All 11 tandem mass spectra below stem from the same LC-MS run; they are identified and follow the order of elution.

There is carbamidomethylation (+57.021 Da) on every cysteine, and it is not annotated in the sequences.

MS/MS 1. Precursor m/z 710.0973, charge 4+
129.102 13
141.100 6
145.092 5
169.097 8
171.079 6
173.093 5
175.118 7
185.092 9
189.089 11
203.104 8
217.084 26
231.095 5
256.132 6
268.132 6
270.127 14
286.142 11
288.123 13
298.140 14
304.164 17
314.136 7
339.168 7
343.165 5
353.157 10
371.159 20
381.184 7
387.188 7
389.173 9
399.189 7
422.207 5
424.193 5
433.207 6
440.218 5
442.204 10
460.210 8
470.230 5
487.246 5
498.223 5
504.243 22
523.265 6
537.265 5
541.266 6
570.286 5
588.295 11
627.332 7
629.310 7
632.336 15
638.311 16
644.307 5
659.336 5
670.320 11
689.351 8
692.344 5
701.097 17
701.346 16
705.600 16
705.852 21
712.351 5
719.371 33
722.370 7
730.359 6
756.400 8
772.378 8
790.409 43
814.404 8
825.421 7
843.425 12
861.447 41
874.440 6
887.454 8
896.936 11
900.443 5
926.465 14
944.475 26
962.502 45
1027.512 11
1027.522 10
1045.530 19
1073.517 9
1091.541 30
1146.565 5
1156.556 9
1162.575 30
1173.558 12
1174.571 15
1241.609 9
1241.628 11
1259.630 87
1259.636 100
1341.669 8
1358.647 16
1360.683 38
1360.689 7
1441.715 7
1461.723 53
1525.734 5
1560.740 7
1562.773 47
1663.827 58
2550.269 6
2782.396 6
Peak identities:
- int. PA-CO, 141.100
- int. PA, 169.097
- int. AT, 173.093
- y1, 175.118
- int. TT-H2O, 185.092
- a2, 189.089
- int. TT, 203.104
- b2, 217.084
- int. TE, 231.095
- int. PAS, 256.132
- b3, 288.123
- int. PAE, 298.140
- y2, 304.164
- b4-H2O, 371.159
- b4, 389.173
- int. TPAE, 399.189
- y3, 433.207
- b5, 460.210
- int. PAETA, 470.230
- y4, 504.243
- b11++, 523.265
- y10-H2O++, 537.265
- int. PAETAA, 541.266
- b6-H2O, 570.286
- b6, 588.295
- b13-H2O++, 629.310
- y5, 632.336
- b13++, 638.311
- precursor-H2O++++, 705.600
- precursor-NH3++++, 705.852
- y6, 719.371
- y14-H2O++, 722.370
- b15-H2O++, 730.359
- b8, 756.400
- y7, 790.409
- b9-H2O, 825.421
- b9, 843.425
- y8, 861.447
- y26+++, 874.440
- y17++, 896.936
- b10-H2O, 926.465
- b10, 944.475
- y9, 962.502
- b11-H2O, 1027.512
- b11, 1045.530
- y10-H2O, 1073.517
- y10, 1091.541
- a12, 1146.565
- b12-H2O, 1156.556
- y11, 1162.575
- b12, 1174.571
- y12-H2O, 1241.609
- y12, 1259.630
- b14-H2O, 1358.647
- y13, 1360.683
- y14, 1461.723
- b16-H2O, 1560.740
- y15, 1562.773
- y16, 1663.827
- y25, 2550.269
Suggested sequence: TDATAKPASTTETTTTPAETAASKAEER, probability 99%
Elemental formula: C115H193N33O50
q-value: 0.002
From protein: Outer membrane chaperone Skp (OmpH) (Fjoh_1689, A5FJA2)

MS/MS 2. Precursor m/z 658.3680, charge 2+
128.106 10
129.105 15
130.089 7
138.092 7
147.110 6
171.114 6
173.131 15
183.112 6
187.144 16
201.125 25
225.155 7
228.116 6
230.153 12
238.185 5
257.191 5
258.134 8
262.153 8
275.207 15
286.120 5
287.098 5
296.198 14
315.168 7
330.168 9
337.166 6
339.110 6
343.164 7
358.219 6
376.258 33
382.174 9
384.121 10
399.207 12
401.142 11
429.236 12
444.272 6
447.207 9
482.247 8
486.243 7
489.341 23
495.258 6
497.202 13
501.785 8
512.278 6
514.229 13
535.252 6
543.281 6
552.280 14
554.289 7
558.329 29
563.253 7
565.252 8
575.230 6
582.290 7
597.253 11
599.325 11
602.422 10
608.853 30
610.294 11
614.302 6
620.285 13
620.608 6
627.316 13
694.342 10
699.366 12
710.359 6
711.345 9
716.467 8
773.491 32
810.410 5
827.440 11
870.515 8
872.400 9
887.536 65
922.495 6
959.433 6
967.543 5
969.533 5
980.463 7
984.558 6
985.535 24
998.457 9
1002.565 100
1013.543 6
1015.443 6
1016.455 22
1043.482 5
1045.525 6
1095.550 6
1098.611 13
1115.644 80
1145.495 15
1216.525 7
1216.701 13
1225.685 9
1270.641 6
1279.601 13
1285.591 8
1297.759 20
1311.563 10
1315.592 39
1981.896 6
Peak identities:
- y1-H2O, 129.105
- y1-NH3, 130.089
- y1, 147.110
- a2, 173.131
- b2-H2O, 183.112
- b2, 201.125
- int. TK, 230.153
- y2, 275.207
- int. NGN, 286.120
- int. DNG, 287.098
- b3-H2O, 296.198
- int. TLD, 330.168
- int. LDN, 343.164
- y3, 376.258
- int. NGNI, 399.207
- int. DNGN, 401.142
- b4, 429.236
- y8++, 444.272
- y4, 489.341
- y9++, 501.785
- b5, 543.281
- y10++, 558.329
- b6-H2O, 582.290
- y5, 602.422
- y11++, 608.853
- y6, 716.467
- y7, 773.491
- b8-NH3, 810.410
- b8, 827.440
- y8-NH3, 870.515
- y8, 887.536
- b9-H2O, 922.495
- y9-H2O, 984.558
- y9-NH3, 985.535
- y9, 1002.565
- y10-NH3, 1098.611
- y10, 1115.644
- y11, 1216.701
Suggested sequence: VTLDNGNIITKK, probability 99%
Elemental formula: C57H102N16O19
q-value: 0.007
From protein: T9SS sorting signal type C domain-containing protein (Fjoh_0803, A5FLT3)

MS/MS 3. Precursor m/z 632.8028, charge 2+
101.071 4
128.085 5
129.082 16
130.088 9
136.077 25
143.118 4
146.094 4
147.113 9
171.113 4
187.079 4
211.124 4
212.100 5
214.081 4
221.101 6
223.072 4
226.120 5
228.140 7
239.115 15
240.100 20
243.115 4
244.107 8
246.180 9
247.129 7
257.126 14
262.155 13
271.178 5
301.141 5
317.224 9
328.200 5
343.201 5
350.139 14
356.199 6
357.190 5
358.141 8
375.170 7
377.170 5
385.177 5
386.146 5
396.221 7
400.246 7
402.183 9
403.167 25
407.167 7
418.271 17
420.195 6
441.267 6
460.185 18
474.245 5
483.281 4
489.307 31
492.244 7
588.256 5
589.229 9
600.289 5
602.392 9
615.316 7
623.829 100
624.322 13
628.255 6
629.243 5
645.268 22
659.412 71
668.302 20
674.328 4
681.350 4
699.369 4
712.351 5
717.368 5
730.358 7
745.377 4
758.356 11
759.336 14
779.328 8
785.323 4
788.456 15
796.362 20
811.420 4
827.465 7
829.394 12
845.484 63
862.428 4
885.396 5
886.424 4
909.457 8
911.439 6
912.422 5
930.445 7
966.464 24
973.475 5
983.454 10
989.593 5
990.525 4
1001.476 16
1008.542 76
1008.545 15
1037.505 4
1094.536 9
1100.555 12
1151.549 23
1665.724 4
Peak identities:
- imm(Q), 101.071
- imm(Y), 136.077
- a2, 143.118
- b2, 171.113
- b3, 228.140
- int. GGAG, 243.115
- y2, 262.155
- a5, 328.200
- b5, 356.199
- y3, 377.170
- int. QYQ, 420.195
- precursor-H2O++, 623.829
- precursor-NH3++, 624.322
- y5, 668.302
- y6-NH3, 779.328
- y6, 796.362
- y7, 909.457
- y8, 966.464
- y9, 1037.505
- y10, 1094.536
- y11, 1151.549
Suggested sequence: IGGAGLQYQDSR, probability 98%
Elemental formula: C53H85N17O19
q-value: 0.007
From protein: SprA (sprA, Q5I6C7)

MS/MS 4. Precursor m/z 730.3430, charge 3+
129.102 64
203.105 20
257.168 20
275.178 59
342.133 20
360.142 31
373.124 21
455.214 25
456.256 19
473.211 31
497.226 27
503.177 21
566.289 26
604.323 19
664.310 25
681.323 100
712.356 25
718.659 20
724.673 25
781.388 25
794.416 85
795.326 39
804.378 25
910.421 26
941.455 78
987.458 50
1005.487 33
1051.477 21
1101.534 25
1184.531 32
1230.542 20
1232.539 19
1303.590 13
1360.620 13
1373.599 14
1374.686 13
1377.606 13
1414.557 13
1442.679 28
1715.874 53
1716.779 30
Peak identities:
- y1-H2O, 129.102
- a2, 203.105
- y2, 275.178
- b3-H2O, 342.133
- b3, 360.142
- b4-H2O, 455.214
- b4, 473.211
- y4, 566.289
- y5-NH3, 664.310
- y5, 681.323
- precursor-NH3+++, 724.673
- y6, 794.416
- y7, 941.455
- b8-H2O, 987.458
- b8, 1005.487
- b9-H2O, 1101.534
- y9, 1184.531
- b10-H2O, 1230.542
- b11-H2O, 1377.606
- y13, 1716.779
Suggested sequence: ETEIKFQENEM[+15.9949]LDYQQK, probability 99%
Elemental formula: C94H145N23O35S
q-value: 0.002
From protein: Outer membrane chaperone Skp (OmpH) (Fjoh_1689, A5FJA2)

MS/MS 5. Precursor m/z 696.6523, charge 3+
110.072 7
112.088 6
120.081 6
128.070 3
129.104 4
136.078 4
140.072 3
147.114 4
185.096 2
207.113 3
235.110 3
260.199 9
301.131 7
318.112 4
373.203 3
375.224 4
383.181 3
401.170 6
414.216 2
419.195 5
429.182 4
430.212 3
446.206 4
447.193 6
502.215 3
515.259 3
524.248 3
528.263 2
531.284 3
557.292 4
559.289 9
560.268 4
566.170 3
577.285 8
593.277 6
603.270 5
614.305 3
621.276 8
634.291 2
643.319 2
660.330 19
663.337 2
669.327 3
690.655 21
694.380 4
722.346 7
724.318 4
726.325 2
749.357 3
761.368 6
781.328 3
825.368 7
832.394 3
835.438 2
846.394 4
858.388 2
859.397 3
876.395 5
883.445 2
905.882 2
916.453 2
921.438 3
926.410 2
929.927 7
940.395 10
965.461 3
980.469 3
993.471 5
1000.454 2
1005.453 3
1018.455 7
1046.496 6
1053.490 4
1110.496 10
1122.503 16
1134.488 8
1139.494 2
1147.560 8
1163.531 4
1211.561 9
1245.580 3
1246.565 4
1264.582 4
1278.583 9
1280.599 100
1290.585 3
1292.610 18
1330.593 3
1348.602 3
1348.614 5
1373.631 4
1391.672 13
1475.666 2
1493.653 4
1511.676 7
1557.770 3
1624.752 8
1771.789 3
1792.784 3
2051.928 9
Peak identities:
- imm(H), 110.072
- imm(F), 120.081
- y1-H2O, 129.104
- imm(Y), 136.078
- y1, 147.114
- y2, 260.199
- y3, 375.224
- int. LYH, 414.216
- b7-H2O++, 430.212
- b4-H2O, 446.206
- b4-NH3, 447.193
- int. LYHT, 515.259
- b5-H2O, 559.289
- b5-NH3, 560.268
- b5, 577.285
- y6-CH4SO, 660.330
- precursor-H2O+++, 690.655
- b6-H2O, 722.346
- y6, 724.318
- y7-CH4SO, 761.368
- y7, 825.368
- b7-H2O, 859.397
- y8-CH4SO, 876.395
- b16-H2O++, 905.882
- y16-NH3++, 921.438
- y16++, 929.927
- y8, 940.395
- y17++, 980.469
- b9-NH3, 1018.455
- y10-CH4SO, 1046.496
- y9, 1053.490
- y10, 1110.496
- y11-CH4SO, 1147.560
- y11, 1211.561
- b11-H2O, 1245.580
- b11-NH3, 1246.565
- y12-H2O, 1330.593
- y12, 1348.602
- b13-H2O, 1493.653
- b13, 1511.676
- y14, 1624.752
- y15, 1771.789
Suggested sequence: QTSFLYHTGLDTM[+15.9949]SDDLK, probability 99%
Elemental formula: C90H138N22O33S
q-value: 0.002
From protein: DUF4835 family protein (Fjoh_3466, A5FE93)

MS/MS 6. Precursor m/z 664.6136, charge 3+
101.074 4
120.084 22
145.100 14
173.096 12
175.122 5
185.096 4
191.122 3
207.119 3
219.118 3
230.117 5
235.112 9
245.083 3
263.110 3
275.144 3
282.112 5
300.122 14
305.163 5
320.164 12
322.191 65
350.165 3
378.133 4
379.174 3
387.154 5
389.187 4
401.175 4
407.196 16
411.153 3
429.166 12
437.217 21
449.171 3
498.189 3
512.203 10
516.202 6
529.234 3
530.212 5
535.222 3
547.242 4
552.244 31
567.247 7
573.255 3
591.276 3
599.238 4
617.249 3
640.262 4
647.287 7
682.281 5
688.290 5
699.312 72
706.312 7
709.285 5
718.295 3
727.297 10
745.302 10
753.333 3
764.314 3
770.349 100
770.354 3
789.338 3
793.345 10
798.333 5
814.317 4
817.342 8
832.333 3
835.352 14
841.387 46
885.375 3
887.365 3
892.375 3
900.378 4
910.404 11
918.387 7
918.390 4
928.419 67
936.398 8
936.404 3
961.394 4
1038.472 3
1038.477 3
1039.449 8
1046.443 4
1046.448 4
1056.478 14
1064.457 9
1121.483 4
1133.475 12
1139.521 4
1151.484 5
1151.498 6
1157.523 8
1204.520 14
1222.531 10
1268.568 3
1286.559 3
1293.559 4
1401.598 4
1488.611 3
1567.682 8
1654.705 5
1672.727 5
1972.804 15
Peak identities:
- imm(Q), 101.074
- a2, 145.100
- b2, 173.096
- y1, 175.122
- int. SP, 185.096
- y3++, 219.118
- int. TQ, 230.117
- int. FS, 235.112
- int. DE, 245.083
- int. PSD-H2O, 282.112
- int. PSD, 300.122
- y2-NH3, 305.163
- b3, 320.164
- y2, 322.191
- y5++, 350.165
- int. FDD, 378.133
- int. SPSD, 387.154
- b4-H2O, 389.187
- b4, 407.196
- int. PSDE, 429.166
- y3, 437.217
- int. AFDD, 449.171
- int. PSDET, 530.212
- y4-NH3, 535.222
- y4, 552.244
- b6-H2O, 573.255
- b6, 591.276
- y5-NH3, 682.281
- b7-H2O, 688.290
- y5, 699.312
- b7, 706.312
- y6-NH3, 753.333
- y6, 770.349
- y14++, 793.345
- b8-H2O, 817.342
- b8, 835.352
- y7, 841.387
- y16++, 910.404
- b9-H2O, 918.387
- y8, 928.419
- b9, 936.398
- y9-H2O, 1038.472
- y9-NH3, 1039.449
- b10-H2O, 1046.443
- y9, 1056.478
- b10, 1064.457
- b11-H2O, 1133.475
- y10-H2O, 1139.521
- b11, 1151.484
- y10, 1157.523
- b12-H2O, 1204.520
- b12, 1222.531
- y11-H2O, 1268.568
- y11, 1286.559
- b13, 1293.559
- y12, 1401.598
- y13, 1488.611
- y14-H2O, 1567.682
- y15-H2O, 1654.705
- y15, 1672.727
Suggested sequence: TAFSPSDETQSAAFDDFR, probability 99%
Elemental formula: C86H122N22O33
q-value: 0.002
From protein: SprA (sprA, Q5I6C7)

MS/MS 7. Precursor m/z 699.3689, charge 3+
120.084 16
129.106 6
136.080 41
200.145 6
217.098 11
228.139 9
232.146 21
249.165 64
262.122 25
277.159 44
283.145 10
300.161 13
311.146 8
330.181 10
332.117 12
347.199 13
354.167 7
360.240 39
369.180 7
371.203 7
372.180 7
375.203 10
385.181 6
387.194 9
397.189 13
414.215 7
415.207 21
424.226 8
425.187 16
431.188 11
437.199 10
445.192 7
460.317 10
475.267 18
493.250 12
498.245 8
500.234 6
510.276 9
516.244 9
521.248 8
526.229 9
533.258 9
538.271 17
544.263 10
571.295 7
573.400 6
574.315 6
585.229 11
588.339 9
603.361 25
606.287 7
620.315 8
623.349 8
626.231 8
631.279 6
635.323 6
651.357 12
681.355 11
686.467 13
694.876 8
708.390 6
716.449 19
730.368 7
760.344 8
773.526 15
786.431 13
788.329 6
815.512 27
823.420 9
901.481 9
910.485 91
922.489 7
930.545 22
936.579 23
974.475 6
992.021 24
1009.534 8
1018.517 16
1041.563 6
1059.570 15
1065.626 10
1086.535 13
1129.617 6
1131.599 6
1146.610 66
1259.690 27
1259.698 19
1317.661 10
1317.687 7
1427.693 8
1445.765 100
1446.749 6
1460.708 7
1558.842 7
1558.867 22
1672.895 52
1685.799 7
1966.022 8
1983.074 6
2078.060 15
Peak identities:
- imm(F), 120.084
- y1-H2O, 129.106
- int. NL, 228.139
- a2, 249.165
- int. FN, 262.122
- b2, 277.159
- int. YF-CO, 283.145
- int. LGE, 300.161
- int. YF, 311.146
- int. SED, 332.117
- y3, 360.240
- int. FNL, 375.203
- int. GEIS, 387.194
- b3, 424.226
- int. YFN, 425.187
- int. ISED, 445.192
- y4, 475.267
- a4, 510.276
- b4-NH3, 521.248
- b4, 538.271
- y5, 603.361
- b5, 651.357
- y12++, 694.876
- b6, 708.390
- y6, 716.449
- y7, 815.512
- y16-H2O++, 901.481
- y16++, 910.485
- y8, 930.545
- y17++, 992.021
- y9-H2O, 1041.563
- y9, 1059.570
- y10, 1146.610
- y11, 1259.698
- y13, 1445.765
- y13 M+1, 1446.749
- y14, 1558.842
- y15, 1672.895
- y17-NH3, 1966.022
Suggested sequence: IYFNLGEISEDVLKDGRK, probability 99%
Elemental formula: C94H150N24O30
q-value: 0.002
From protein: SprA (sprA, Q5I6C7)

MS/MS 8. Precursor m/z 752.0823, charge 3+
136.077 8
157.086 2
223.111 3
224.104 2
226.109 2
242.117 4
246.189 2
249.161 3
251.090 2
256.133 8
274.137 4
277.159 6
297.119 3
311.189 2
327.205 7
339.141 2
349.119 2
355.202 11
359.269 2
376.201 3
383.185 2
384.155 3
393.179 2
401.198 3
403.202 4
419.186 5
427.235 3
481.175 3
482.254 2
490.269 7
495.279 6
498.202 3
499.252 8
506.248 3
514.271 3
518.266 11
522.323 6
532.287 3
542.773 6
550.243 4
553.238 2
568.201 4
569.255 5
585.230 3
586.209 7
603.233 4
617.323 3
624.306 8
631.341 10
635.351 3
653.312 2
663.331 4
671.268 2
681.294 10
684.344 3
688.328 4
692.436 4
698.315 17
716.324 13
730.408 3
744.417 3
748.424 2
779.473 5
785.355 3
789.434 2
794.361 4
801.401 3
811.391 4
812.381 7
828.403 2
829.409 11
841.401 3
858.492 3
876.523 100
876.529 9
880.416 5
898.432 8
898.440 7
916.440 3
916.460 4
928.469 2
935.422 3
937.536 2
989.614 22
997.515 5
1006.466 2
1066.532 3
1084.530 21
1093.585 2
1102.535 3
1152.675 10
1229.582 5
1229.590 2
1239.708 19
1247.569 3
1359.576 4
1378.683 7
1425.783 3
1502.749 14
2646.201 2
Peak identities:
- imm(Y), 136.077
- int. PSG-H2O, 224.104
- int. PSG, 242.117
- y2, 246.189
- int. YL-CO, 249.161
- int. SVS-H2O, 256.133
- int. SVS, 274.137
- int. YL, 277.159
- b3-NH3, 297.119
- int. LPSG, 355.202
- y3, 359.269
- b4-NH3, 384.155
- b5-H2O, 498.202
- int. PSGIY, 518.266
- y4, 522.323
- b6-H2O, 585.230
- b6-NH3, 586.209
- b6, 603.233
- int. PSGIYI, 631.341
- a7, 688.328
- y6, 692.436
- b7-H2O, 698.315
- b7, 716.324
- y7, 779.473
- b8-H2O, 811.391
- b8-NH3, 812.381
- b8, 829.409
- y8-H2O, 858.492
- y8, 876.523
- b9-H2O, 898.432
- b9, 916.440
- y9, 989.614
- b10-H2O, 997.515
- b11-H2O, 1084.530
- b11, 1102.535
- y10, 1152.675
- y11, 1239.708
- b12-H2O, 1247.569
- b13, 1378.683
- y13, 1425.783
Suggested sequence: QNASDSIISVSYLPSGIYIVK, probability 99%
Elemental formula: C102H164N24O33
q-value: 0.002
From protein: Endonuclease I (Fjoh_4723, A5FAQ0)

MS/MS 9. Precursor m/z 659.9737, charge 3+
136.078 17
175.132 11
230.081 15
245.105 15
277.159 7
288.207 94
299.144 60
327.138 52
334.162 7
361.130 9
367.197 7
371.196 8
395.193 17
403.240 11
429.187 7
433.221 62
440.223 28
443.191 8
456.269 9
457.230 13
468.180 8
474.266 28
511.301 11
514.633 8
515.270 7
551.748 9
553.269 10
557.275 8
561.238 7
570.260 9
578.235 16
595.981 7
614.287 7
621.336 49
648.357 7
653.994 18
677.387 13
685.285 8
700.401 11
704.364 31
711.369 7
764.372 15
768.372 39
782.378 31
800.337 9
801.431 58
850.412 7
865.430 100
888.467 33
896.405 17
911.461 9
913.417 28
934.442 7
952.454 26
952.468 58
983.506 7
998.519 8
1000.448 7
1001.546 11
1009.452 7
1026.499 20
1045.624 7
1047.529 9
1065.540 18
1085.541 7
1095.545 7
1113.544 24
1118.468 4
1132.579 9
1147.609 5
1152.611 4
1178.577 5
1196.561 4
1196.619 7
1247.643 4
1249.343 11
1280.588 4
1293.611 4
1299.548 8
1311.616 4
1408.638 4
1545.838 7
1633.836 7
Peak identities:
- imm(Y), 136.078
- int. ND, 230.081
- int. YL, 277.159
- y2, 288.207
- a2, 299.144
- b2, 327.138
- y3, 403.240
- y7++, 433.221
- b3, 440.223
- y4-H2O, 456.269
- y4-NH3, 457.230
- y4, 474.266
- int. PM[+15.9949]FAD, 578.235
- y5, 621.336
- precursor-H2O+++, 653.994
- b6-H2O, 764.372
- y6, 768.372
- b6, 782.378
- y7-CH4SO, 801.431
- y7, 865.430
- y8-CH4SO, 888.467
- b7-NH3, 896.405
- b7, 913.417
- y8-H2O, 934.442
- y8, 952.454
- a8, 998.519
- y9-CH4SO, 1001.546
- b8-NH3, 1009.452
- b8, 1026.499
- y9-H2O, 1047.529
- y9, 1065.540
- a9, 1085.541
- b9-H2O, 1095.545
- b9, 1113.544
- y10-CH4SO, 1132.579
- y10-H2O, 1178.577
- y10, 1196.561
- y11-H2O, 1293.611
- y11, 1311.616
- y12-NH3, 1408.638
- y14-H2O, 1633.836
Suggested sequence: YYLINDMLSPM[+15.9949]FADLR, probability 99%
Elemental formula: C90H136N20O26S2
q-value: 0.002
From protein: DUF4835 family protein (Fjoh_3466, A5FE93)

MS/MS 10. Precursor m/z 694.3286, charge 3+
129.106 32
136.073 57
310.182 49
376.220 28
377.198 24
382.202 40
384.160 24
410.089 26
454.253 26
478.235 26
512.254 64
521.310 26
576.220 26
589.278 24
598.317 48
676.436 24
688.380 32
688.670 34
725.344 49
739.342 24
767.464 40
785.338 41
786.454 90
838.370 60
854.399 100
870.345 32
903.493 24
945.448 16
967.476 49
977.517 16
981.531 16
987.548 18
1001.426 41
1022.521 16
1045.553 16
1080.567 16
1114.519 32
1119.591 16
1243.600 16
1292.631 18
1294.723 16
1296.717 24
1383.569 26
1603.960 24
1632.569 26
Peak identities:
- y1-H2O, 129.106
- imm(Y), 136.073
- y2, 310.182
- y4, 512.254
- precursor-NH3+++, 688.670
- y6, 725.344
- b7, 838.370
- y7, 854.399
- y8, 967.476
- b8, 1001.426
- y9, 1080.567
- b9, 1114.519
- y10, 1243.600
Suggested sequence: IGYIDM[+15.9949]EYILENVSDYK, probability 90%
Elemental formula: C94H141N19O32S
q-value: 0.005
From protein: Outer membrane chaperone Skp (OmpH) (Fjoh_1689, A5FJA2)

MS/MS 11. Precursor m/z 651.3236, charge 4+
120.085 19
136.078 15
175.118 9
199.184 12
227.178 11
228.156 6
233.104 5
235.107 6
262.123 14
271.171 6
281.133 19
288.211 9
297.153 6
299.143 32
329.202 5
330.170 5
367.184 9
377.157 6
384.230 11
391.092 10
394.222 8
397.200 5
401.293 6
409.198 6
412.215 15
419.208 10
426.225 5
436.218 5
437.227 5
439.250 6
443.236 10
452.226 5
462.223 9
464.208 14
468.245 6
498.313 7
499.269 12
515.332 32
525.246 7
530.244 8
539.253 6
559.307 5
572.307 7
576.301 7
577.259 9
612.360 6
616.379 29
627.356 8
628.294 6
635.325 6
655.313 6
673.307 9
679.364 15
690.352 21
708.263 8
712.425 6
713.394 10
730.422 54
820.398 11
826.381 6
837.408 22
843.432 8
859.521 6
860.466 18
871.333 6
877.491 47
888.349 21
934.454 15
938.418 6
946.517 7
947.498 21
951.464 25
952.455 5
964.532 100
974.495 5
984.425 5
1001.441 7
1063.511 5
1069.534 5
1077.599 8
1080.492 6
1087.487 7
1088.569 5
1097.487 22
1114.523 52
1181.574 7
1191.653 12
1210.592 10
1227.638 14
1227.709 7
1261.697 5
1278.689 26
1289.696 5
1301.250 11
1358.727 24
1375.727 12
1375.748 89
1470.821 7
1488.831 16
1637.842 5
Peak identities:
- imm(Y), 136.078
- y1, 175.118
- a2, 199.184
- b2, 227.178
- int. SF, 235.107
- int. FN, 262.123
- y2-NH3, 271.171
- y2, 288.211
- y3, 401.293
- int. LPSN, 412.215
- y7++, 439.250
- y4-NH3, 498.313
- y4, 515.332
- b5, 576.301
- y5, 616.379
- b6-NH3, 673.307
- y12-H2O++, 679.364
- b6, 690.352
- y6-H2O, 712.425
- y6-NH3, 713.394
- y6, 730.422
- b7-NH3, 820.398
- b7, 837.408
- y7-NH3, 860.466
- y7, 877.491
- b8-NH3, 934.454
- y8-H2O, 946.517
- y8-NH3, 947.498
- b8, 951.464
- b8 M+1, 952.455
- y8, 964.532
- y9, 1077.599
- b9-NH3, 1097.487
- b9, 1114.523
- y10, 1191.653
- b10-NH3, 1210.592
- b10, 1227.638
- y11-NH3, 1261.697
- y11, 1278.689
- y12-NH3, 1358.727
- y12, 1375.727
- y13-H2O, 1470.821
- y13, 1488.831
Suggested sequence: LLSDFNFNYLPSNISFNTNILR, probability 99%
Elemental formula: C120H180N30O35
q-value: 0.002
From protein: SprA (sprA, Q5I6C7)

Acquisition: The sample comes from Flavobacterium johnsoniae UW101. The sample: strain: UW101. Proteins were cut into peptides with trypsin. Run on TripleTOF 5600.